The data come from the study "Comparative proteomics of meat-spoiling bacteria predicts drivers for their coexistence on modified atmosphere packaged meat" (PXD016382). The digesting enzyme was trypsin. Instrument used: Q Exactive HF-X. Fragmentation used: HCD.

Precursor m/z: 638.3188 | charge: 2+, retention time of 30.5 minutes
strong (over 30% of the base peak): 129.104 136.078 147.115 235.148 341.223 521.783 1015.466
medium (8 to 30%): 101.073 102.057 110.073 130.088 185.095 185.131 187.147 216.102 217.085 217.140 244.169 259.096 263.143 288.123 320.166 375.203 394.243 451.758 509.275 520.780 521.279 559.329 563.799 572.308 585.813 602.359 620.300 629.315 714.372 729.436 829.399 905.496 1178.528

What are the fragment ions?
147.115  y1+
375.203  y3+
559.329  y5+
729.436  y7+
217.085  b2+
129.104  y1-H2O+
130.088  y1-NH3+
521.279  y10-H2O++
102.057  a1+
629.315  p-H2O++
101.073  imm(Q)

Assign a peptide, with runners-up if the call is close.
ESDSQGLAINNK
Posterior probability: 0.99
Looks chimeric with: VYGEDGGQMPPK, charge 2, m/z 639.30; its peaks: y2+ 244.169, b2+ 263.143, b3+ 320.166, y3+ 341.223, y7+ 714.372, y8+ 829.399, y10+ 1015.466, y11+ 1178.528